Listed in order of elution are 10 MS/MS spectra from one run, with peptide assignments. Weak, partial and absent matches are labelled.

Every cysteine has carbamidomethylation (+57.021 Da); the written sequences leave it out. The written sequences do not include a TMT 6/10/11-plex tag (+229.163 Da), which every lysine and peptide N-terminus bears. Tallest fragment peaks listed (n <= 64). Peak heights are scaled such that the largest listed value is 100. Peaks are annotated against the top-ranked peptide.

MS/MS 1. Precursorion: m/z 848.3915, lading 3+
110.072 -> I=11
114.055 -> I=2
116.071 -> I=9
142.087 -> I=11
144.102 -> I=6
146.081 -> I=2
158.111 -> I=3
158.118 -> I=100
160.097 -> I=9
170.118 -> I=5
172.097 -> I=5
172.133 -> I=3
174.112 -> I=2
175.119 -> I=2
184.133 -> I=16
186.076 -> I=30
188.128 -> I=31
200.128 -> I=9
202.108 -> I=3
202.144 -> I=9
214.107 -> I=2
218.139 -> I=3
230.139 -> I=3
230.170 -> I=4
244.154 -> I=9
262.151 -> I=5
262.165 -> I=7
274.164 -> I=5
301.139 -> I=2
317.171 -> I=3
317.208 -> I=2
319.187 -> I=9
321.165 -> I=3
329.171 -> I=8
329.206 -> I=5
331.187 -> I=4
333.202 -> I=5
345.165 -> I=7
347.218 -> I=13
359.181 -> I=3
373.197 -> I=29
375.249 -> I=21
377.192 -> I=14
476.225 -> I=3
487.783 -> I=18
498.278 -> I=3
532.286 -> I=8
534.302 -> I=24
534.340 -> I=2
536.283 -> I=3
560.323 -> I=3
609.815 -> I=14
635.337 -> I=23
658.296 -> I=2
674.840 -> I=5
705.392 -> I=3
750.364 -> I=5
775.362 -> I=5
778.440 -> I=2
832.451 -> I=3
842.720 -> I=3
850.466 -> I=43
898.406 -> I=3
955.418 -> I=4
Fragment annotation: 175.119: y1 | 262.151: y2 | 498.278: y4 | 635.337: y5 | 750.364: y6 | 487.783: b4++ | 609.815: b6++ | 775.362: b9++ | 842.720: precursor-NH3+++ | 110.072: H immonium | 230.170: whole tag
Possible sequences:
* KEE[Methyl]DEDESDEDDHHVSR [0.15]
* KE[Methyl]EDEDESDEDDHHVSR [0.15]
* other [0.70]

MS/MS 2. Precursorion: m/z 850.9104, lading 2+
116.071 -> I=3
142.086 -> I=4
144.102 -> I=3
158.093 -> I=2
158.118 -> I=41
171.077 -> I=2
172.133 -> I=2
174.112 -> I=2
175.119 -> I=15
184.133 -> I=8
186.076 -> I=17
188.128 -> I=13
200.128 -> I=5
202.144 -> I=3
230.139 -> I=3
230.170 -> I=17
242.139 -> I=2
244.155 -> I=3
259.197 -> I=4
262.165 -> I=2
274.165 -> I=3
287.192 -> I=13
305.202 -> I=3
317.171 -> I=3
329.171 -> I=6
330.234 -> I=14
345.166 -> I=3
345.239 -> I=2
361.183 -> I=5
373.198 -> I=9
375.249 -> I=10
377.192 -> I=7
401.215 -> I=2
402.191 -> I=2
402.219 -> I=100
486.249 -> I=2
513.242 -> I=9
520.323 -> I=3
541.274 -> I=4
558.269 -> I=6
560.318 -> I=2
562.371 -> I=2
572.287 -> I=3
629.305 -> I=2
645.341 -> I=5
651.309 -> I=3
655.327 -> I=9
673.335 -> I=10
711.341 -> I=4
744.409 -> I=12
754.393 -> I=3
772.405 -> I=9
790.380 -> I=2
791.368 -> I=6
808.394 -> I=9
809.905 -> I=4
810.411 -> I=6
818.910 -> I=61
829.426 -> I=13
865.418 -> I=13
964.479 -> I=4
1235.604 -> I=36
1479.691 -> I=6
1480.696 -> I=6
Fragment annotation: 175.119: y1 | 361.183: y3 | 287.192: b1 | 402.219: b2 | 572.287: b4 | 673.335: b5 | 772.405: b6 | 829.426: b7 | 158.093: y1-NH3 | 541.274: y5-CH4SO | 711.341: y7-CH4SO | 808.394: y8-CH4SO | 865.418: y9-CH4SO | 1235.604: y13-CH4SO | 655.327: b5-H2O | 754.393: b6-H2O | 259.197: a1 | 645.341: a5 | 744.409: a6 | 818.910: precursor-CH4SO++ | 230.170: whole tag
Possible sequences:
* GDP[Oxidation]GTVGPP[Oxidation]GPM[Oxidation]GER [0.55]
* GDP[Oxidation]GTVGP[Oxidation]P[Oxidation]GPMGER [0.05]
* GDP[Oxidation]GTVGPP[Oxidation]GP[Oxidation]MGER [0.05]
* other [0.35]

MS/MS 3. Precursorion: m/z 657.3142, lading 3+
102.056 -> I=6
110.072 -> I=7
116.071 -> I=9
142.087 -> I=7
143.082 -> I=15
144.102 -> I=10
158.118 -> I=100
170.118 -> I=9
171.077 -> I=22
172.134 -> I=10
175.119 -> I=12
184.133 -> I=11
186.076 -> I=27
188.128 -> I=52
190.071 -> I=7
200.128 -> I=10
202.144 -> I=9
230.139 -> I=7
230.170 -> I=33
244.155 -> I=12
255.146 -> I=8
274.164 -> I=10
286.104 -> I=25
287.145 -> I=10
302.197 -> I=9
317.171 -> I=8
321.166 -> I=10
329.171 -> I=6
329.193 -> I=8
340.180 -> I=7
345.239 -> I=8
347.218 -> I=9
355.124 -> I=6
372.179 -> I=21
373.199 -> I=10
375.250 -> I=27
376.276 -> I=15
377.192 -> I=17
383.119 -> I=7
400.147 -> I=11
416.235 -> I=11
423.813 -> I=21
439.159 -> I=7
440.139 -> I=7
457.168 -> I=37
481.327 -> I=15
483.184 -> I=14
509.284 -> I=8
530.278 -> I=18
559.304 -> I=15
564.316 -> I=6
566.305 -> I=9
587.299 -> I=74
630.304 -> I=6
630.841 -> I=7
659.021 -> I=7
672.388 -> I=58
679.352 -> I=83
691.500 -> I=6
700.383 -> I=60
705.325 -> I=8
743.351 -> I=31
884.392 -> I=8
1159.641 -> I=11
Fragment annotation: 175.119: y1 | 329.193: y3 | 287.145: y5++ | 630.304: y6 | 743.351: y7 | 372.179: y7++ | 416.235: b2 | 530.278: b3 | 587.299: b4 | 700.383: b5 | 255.146: y2-NH3 | 509.284: y5-CH4SO | 566.305: y6-CH4SO | 679.352: y7-CH4SO | 340.180: y7-CH4SO++ | 559.304: a4 | 672.388: a5 | 286.104: int P[Oxidation]GD | 400.147: int P[Oxidation]GDN | 457.168: int P[Oxidation]GDNG | 102.056: E immonium | 230.170: whole tag
Possible sequences:
* GENGLP[Oxidation]GDNGAP[Oxidation]GPM[Oxidation]GPR [0.60]
* GENGLP[Oxidation]GDNGAP[Oxidation]GP[Oxidation]MGPR [0.05]
* other [0.35]

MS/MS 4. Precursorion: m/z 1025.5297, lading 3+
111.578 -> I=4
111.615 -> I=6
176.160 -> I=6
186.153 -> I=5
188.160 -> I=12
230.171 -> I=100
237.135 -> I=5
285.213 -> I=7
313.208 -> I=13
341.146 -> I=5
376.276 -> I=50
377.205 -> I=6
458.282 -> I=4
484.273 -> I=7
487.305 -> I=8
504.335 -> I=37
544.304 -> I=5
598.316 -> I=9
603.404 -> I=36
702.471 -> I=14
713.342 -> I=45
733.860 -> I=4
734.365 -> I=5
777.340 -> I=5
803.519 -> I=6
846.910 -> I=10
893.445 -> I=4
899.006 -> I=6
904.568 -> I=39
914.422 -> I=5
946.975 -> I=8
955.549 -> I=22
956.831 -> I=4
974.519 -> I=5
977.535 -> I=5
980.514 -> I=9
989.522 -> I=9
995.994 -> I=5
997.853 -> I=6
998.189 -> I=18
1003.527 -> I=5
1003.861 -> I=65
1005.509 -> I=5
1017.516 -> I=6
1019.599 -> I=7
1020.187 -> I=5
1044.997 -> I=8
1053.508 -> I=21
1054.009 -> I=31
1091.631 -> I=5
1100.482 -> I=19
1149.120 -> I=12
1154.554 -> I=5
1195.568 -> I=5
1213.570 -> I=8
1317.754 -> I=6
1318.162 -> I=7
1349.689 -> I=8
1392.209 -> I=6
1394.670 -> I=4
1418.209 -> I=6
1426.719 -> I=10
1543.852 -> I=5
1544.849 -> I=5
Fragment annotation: 376.276: y1 | 504.335: y2 | 603.404: y3 | 702.471: y4 | 803.519: y5 | 904.568: y6 | 1019.599: y7 | 1317.754: y10 | 1543.852: y12 | 899.006: y14++ | 955.549: y15++ | 1149.120: y19++ | 377.205: b1 | 777.340: b5 | 487.305: y2-NH3 | 484.273: b3-CH4SO | 598.316: b4-CH4SO | 713.342: b5-CH4SO | 914.422: b7-CH4SO | 1100.482: b9-CH4SO | 1213.570: b10-CH4SO | 1003.861: precursor-CH4SO+++ | 341.146: int PEN | 230.171: whole tag | 1544.849: y12 iso1
Possible sequences:
* M[Oxidation]GNNDSNGELPRPENLADTTVVQK isolated at M+1 [0.98]

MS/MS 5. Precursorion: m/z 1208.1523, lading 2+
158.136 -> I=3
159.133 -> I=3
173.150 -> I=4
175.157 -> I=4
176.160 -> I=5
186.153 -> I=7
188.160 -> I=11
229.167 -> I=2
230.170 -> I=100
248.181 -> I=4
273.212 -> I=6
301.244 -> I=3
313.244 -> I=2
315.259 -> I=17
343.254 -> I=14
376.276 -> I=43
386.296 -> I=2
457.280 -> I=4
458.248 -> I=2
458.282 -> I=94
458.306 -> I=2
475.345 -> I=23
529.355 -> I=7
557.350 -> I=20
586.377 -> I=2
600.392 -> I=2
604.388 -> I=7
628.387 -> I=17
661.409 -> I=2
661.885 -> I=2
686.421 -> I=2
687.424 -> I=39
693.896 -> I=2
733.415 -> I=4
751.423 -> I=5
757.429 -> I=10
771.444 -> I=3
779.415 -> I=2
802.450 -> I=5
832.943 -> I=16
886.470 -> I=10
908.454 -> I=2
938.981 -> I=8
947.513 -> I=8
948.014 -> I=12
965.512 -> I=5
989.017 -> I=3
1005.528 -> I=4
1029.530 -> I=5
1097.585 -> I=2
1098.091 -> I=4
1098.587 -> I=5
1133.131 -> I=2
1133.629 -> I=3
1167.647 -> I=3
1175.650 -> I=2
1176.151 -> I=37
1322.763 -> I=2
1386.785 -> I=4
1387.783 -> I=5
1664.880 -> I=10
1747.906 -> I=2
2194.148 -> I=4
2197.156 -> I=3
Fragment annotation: 376.276: y1 | 475.345: y2 | 604.388: y3 | 751.423: y4 | 343.254: b1 | 458.282: b2 | 557.350: b3 | 628.387: b4 | 757.429: b5 | 886.470: b6 | 1029.530: b7 | 1386.785: b8 | 693.896: b8++ | 1664.880: b10 | 832.943: b10++ | 586.377: y3-H2O | 687.424: y4-CH4SO | 733.415: y4-H2O | 802.450: y5-CH4SO | 965.512: y6-CH4SO | 1322.763: y7-CH4SO | 1747.906: b11-CH4SO | 315.259: a1 | 529.355: a3 | 600.392: a4 | 1176.151: precursor-CH4SO++ | 779.415: int E[Methyl]KYD | 230.170: whole tag | 1387.783: b8 iso1
Possible sequences:
* IDVAEEE[Methyl]KYDM[Oxidation]EVK [0.85]
* other [0.15]

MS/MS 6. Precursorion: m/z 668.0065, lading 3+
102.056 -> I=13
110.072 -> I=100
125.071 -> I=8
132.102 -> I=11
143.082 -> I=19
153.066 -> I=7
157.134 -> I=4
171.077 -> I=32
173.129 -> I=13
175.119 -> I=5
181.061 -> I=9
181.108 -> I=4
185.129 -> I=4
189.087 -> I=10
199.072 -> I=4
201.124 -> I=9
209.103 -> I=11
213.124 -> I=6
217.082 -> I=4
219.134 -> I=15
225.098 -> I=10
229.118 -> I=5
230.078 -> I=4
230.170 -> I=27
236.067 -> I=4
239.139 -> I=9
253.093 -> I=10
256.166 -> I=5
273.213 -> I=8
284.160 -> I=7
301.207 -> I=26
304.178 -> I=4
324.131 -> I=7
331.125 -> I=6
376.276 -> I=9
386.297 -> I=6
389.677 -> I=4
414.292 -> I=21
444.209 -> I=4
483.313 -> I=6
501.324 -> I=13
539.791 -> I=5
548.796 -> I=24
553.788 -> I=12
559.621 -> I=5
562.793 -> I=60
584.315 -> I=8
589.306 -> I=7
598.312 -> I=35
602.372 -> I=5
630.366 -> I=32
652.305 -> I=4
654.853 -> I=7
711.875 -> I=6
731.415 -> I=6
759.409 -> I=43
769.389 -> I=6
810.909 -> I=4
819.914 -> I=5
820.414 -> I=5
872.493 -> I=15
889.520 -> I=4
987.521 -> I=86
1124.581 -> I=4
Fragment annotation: no ion series assigned
Possible sequences: none found

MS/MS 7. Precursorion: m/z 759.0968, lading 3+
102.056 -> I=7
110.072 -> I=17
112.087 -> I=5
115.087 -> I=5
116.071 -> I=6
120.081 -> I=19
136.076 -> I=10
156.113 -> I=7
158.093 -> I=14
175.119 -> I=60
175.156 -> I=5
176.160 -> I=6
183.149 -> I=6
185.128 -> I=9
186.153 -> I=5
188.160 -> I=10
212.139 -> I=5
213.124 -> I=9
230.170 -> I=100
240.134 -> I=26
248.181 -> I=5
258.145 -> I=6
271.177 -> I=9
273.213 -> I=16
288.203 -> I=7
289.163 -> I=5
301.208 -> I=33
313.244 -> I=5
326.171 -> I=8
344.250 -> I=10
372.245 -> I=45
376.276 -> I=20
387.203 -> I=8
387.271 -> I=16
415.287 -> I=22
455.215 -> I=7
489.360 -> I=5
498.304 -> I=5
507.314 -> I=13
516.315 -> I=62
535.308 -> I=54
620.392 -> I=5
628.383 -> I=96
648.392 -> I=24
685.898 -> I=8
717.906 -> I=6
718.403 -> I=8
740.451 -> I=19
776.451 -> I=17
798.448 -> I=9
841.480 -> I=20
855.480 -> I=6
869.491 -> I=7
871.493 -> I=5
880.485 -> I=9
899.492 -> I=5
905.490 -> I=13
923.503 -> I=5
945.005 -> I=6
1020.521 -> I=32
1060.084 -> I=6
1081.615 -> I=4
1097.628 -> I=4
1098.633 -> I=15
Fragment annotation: 175.119: y1 | 288.203: y2 | 387.271: y3 | 516.315: y4 | 841.480: y7 | 628.383: y9++ | 685.898: y10++ | 301.208: b1 | 372.245: b2 | 535.308: b3 | 648.392: b4 | 776.451: b5 | 905.490: b6 | 1020.521: b7 | 717.906: b9++ | 880.485: b12++ | 945.005: b13++ | 158.093: y1-NH3 | 271.177: y2-NH3 | 498.304: y4-H2O | 273.213: a1 | 344.250: a2 | 507.314: a3 | 326.171: int PLD | 415.287: int GK | 455.215: int PLDE | 102.056: E immonium | 112.087: R-NH3 immonium | 136.076: Y immonium | 230.170: whole tag | 718.403: b9++ iso1
Possible sequences:
* AAYLQEN[Deamidated]GKPLDEVLR [0.99]

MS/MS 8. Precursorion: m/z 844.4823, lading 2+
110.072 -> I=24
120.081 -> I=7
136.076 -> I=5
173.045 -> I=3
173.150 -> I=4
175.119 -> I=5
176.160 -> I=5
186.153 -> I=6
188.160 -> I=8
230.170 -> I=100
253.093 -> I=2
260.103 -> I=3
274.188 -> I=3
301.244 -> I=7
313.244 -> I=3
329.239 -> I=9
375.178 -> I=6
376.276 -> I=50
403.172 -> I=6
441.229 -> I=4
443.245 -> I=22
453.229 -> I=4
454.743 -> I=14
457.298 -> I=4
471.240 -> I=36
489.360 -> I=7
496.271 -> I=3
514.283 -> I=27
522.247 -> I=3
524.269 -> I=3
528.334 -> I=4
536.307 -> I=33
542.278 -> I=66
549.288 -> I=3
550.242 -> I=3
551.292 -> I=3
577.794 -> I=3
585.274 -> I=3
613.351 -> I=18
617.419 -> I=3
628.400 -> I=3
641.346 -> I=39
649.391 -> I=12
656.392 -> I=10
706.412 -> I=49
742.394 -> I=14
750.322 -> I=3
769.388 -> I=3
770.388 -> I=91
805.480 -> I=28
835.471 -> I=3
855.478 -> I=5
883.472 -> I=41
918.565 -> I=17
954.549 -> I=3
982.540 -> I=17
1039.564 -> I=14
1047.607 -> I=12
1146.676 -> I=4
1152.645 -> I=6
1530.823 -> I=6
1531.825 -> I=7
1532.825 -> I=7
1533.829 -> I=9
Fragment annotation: 376.276: y1 | 536.307: y2 | 649.391: y3 | 706.412: y4 | 805.480: y5 | 918.565: y6 | 1047.607: y7 | 1146.676: y8 | 471.240: b3 | 542.278: b4 | 641.346: b5 | 770.388: b6 | 883.472: b7 | 982.540: b8 | 1039.564: b9 | 1152.645: b10 | 453.229: b3-H2O | 524.269: b4-H2O | 443.245: a3 | 514.283: a4 | 613.351: a5 | 742.394: a6 | 855.478: a7 | 954.549: a8 | 835.471: precursor-H2O++ | 230.170: whole tag
Possible sequences:
* D[Dehydrated]GSAVEIVGLCK [0.70]
* DGS[Dehydrated]AVEIVGLCK [0.20]

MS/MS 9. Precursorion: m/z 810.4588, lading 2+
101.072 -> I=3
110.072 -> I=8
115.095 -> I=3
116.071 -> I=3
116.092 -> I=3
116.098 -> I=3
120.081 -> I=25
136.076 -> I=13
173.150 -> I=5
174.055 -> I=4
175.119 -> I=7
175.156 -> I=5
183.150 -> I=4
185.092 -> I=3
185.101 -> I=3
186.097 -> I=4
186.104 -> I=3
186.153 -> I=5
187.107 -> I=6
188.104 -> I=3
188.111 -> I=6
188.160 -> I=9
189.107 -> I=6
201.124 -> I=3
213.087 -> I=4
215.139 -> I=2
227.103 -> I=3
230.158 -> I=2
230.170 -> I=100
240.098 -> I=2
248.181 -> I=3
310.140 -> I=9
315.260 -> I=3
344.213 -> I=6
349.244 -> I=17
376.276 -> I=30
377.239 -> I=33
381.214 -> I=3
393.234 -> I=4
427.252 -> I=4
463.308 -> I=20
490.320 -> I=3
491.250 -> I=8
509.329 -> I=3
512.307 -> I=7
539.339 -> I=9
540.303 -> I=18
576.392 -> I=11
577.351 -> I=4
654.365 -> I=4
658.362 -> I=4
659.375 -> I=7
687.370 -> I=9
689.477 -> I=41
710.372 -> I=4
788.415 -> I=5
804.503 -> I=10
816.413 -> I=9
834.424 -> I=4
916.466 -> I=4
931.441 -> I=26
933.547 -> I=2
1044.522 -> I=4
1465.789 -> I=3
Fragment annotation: 376.276: y1 | 463.308: y2 | 576.392: y3 | 689.477: y4 | 804.503: y5 | 933.547: y6 | 377.239: b1 | 540.303: b2 | 687.370: b3 | 816.413: b4 | 931.441: b5 | 1044.522: b6 | 349.244: a1 | 512.307: a2 | 659.375: a3 | 788.415: a4 | 201.124: int LS | 120.081: F immonium | 136.076: Y immonium | 230.170: whole tag
Possible sequences:
* FYFEN[Deamidated]LLSK [0.99]

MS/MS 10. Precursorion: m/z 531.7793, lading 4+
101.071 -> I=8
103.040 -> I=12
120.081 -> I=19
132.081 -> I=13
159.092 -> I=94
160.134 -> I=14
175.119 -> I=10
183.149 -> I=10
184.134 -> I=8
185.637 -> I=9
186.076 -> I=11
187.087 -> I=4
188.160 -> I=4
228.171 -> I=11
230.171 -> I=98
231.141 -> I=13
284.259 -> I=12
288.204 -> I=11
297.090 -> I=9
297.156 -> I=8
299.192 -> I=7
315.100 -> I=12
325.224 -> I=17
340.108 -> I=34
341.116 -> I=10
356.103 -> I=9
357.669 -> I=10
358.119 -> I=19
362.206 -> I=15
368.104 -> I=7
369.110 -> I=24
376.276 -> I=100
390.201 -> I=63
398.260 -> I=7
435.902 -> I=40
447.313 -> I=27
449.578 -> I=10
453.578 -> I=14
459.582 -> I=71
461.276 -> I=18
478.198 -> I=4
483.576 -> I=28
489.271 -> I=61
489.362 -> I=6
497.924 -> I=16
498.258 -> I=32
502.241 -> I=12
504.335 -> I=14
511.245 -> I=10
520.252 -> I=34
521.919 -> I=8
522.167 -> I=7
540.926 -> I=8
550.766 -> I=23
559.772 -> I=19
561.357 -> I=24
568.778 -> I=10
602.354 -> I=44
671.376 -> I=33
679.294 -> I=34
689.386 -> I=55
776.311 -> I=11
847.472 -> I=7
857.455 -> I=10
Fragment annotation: 376.276: y1 | 447.313: y2 | 504.335: y3 | 561.357: y4 | 357.669: y5++ | 520.252: y8++ | 568.778: y9++ | 390.201: b1 | 489.271: b2 | 602.354: b3 | 689.386: b4 | 511.245: y8-H2O++ | 559.772: y9-H2O++ | 671.376: b4-H2O | 857.455: b5-H2O | 362.206: a1 | 461.276: a2 | 159.092: W immonium | 230.171: whole tag
Possible sequences:
* CVLSWLPPLDDGGAK plus a calcium ion in place of two protons (+37.947 Da), site not determined [0.90]

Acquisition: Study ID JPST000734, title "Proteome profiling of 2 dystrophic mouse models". The sample was sourced from Mus musculus. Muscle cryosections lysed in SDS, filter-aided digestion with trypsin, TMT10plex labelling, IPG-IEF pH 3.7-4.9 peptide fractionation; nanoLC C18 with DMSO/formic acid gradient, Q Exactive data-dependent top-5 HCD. Recorded for this sample: strain: C57BL/6 background; material: tibialis anterior muscle; health: mixed: healthy and Duchenne muscular dystrophy models; time: 16 weeks of age; multiplexed genotypes: wild type, mdx, mdx52 (3 mice each); fraction: IEF fraction 31. Proteolysis was carried out with trypsin. Fragment spectra were generated by HCD and measured on Q Exactive.